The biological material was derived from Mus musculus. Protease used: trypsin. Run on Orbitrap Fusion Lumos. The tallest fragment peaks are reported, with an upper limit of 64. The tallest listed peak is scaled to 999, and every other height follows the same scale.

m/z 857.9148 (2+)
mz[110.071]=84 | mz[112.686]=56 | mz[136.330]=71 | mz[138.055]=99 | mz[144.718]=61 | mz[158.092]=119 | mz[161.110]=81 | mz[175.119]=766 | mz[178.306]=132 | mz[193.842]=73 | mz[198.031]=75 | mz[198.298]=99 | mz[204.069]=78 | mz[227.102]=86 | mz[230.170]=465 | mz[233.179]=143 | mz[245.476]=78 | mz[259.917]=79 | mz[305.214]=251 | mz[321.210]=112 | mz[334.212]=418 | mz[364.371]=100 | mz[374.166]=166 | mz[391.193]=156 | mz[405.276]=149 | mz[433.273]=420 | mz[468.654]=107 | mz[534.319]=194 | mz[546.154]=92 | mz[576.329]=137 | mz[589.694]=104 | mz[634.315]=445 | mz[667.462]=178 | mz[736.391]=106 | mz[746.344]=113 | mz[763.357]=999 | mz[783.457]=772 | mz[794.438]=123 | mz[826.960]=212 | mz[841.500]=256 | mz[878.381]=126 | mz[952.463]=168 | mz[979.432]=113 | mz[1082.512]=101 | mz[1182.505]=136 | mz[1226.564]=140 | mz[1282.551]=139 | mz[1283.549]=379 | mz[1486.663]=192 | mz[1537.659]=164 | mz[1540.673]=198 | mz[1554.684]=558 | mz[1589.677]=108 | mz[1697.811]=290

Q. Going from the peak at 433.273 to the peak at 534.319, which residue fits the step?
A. Taking the difference yields 101.046, in agreement with threonine (T), residue mass 101.048.

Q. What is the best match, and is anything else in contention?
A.
1. [TMTpro]-QTW[Oxidation]TDEGSVSER (prob. 90%)

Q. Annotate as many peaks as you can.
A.
763.357: y7
175.119: y1
634.315: y6
433.273: b1
305.214: whole tag
534.319: b2
952.463: b5
374.166: y3-NH3
391.193: y3
405.276: a1
1282.551: y11
878.381: y8
158.092: y1-NH3
979.432: y9
736.391: b3